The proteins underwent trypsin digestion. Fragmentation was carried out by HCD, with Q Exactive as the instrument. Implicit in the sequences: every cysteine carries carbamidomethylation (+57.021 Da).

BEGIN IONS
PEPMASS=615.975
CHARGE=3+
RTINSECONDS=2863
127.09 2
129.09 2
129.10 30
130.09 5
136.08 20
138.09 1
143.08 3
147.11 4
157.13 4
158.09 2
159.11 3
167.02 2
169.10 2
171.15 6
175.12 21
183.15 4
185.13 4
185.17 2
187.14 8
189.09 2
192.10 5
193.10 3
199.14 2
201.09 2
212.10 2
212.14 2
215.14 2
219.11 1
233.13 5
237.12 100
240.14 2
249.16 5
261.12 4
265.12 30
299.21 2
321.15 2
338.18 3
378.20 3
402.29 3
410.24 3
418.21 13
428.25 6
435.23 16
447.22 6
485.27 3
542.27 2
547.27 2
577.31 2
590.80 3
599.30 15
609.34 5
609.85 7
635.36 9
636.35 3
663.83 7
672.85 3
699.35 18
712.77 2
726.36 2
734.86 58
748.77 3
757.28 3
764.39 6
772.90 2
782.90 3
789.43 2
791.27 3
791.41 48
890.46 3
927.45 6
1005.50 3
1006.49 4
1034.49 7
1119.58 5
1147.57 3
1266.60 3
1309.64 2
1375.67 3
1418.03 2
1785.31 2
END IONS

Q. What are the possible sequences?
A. TYIAAENRYESIPYR [high]

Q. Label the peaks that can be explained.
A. {"y1": 175.12, "y2": 338.18, "y3": 435.23, "y5": 635.36, "y6": 764.39, "y7": 927.45, "y9++": 599.30, "y10++": 663.83, "y11++": 699.35, "y12++": 734.86, "y13++": 791.41, "b2": 265.12, "b3": 378.20, "y1-NH3": 158.09, "y2-NH3": 321.15, "y3-NH3": 418.21, "y9-NH3++": 590.80, "y13-NH3++": 782.90, "a2": 237.12, "internal-AA": 143.08, "internal-IA-CO": 157.13, "internal-IA": 185.13, "internal-AE": 201.09, "internal-PY-CO": 233.13, "internal-PY": 261.12, "immonium Y": 136.08}

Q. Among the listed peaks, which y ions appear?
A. y1, y2, y3, y5, y6, y7, y9, y10, y11, y12 and y13.